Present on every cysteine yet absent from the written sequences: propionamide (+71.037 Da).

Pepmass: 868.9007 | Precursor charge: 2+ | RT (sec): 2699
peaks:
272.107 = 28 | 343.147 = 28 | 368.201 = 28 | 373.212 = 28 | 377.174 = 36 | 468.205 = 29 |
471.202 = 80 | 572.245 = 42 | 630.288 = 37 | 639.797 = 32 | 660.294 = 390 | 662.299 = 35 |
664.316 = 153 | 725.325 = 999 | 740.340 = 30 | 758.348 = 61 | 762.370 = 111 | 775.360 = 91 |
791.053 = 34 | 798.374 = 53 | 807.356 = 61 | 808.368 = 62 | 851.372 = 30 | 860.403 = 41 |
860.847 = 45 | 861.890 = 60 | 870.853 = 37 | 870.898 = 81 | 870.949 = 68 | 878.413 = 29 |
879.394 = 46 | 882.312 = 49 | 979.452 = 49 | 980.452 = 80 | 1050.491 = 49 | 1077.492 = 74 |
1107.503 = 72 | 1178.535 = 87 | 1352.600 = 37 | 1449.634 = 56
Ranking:
1. TSVPCAGATAFPADSDR, confident
Modifications: only the fixed ones
Chemical formula: C72H113N21O27S
Precursor mass error: +1.9 ppm
Intensity explained: 66%
Bonds covered: 10 of 16
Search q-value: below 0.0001
Protein match: Cysteine protease ATG4B (ATG4B, Q9Y4P1)
Taxon: Homo sapiens
Ion assignments:
m/z 272.107: int(PC)
m/z 377.174: y3
m/z 471.202: int(PCAGA)
m/z 572.245: int(PCAGAT)
m/z 630.288: b6
m/z 660.294: y6
m/z 725.325: y14^2
m/z 740.340: b8-18
m/z 758.348: b8
m/z 807.356: y7
m/z 860.403: parent-17^2
m/z 878.413: y8
m/z 979.452: y9
m/z 1050.491: y10
m/z 1077.492: b11
m/z 1107.503: y11
m/z 1178.535: y12
m/z 1352.600: y13
m/z 1449.634: y14

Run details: organism=Homo sapiens. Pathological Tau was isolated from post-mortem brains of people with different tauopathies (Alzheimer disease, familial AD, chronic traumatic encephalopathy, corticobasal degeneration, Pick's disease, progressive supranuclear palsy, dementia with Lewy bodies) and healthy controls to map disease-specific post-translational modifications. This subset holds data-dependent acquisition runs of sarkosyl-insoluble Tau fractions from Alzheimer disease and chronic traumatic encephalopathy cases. The sample: material: cerebral cortex; clinical group: chronic traumatic encephalopathy; extract: sarkosyl-insoluble fraction. Protease for the digest: trypsin. Analysis was carried out on timsTOF Pro.